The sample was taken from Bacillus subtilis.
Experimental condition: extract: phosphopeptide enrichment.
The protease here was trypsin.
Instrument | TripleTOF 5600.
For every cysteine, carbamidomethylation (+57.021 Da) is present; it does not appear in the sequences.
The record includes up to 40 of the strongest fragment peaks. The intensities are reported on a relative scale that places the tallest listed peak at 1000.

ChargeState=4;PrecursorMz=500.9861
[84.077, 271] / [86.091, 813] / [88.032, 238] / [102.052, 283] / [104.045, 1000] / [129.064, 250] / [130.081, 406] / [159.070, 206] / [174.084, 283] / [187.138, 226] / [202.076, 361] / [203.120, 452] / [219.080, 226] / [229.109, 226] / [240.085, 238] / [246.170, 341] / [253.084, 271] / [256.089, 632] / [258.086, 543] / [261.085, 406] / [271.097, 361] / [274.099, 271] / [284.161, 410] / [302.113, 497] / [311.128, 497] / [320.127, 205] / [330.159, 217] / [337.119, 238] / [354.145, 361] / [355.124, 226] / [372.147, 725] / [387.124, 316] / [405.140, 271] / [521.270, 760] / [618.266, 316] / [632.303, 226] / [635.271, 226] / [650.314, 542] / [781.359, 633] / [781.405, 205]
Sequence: NSSTIDALSTMVMEGSMVK
ID confidence: uncertain, 60%
Fragment annotation:
521.270,y5
650.314,y6
781.359,y7
618.266,b6
632.303,y6-H2O
372.147,b4-H2O
320.127,internal STM